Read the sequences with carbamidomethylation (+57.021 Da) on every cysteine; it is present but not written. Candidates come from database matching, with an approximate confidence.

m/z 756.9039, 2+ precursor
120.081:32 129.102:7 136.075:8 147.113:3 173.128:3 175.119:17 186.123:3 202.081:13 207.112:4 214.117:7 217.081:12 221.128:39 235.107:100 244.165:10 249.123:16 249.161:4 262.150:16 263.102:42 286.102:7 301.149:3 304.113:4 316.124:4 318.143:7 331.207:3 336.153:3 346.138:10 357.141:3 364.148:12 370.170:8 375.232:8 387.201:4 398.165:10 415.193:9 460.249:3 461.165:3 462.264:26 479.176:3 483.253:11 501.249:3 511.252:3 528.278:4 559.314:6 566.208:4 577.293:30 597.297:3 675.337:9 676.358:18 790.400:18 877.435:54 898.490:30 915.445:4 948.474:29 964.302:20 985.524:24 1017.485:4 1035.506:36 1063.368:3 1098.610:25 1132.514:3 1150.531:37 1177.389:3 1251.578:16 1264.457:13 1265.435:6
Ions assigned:
| m/z | ion |
|---|---|
| 147.113 | y1 |
| 460.249 | y4 |
| 559.314 | y5 |
| 898.490 | y8 |
| 985.524 | y9 |
| 1098.610 | y10 |
| 202.081 | b3 |
| 316.124 | b4 |
| 415.193 | b5 |
| 528.278 | b6 |
| 129.102 | y1-H2O |
| 398.165 | b5-NH3 |
| 511.252 | b6-NH3 |
| 597.297 | b7-H2O |
Top hit: GGSNVLSPLEVQNAK
Assignment confidence: 99%
PTMs: none | Mass error: -0.7 ppm | Intensity explained: 16% | Bond coverage: 8 of 14 | Protein: S1 motif domain-containing protein (TRIADDRAFT_61471, B3SB29) | Position in protein: 9-23 | Order not fixed by the main ion series: G1-S3, P8-E10, Q12-A14

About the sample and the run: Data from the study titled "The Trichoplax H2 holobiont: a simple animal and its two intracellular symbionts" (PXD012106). The biological source of the sample is Trichoplax sp. H2. Digestion: trypsin. Instrument used: Q Exactive. Fragmentation used: HCD.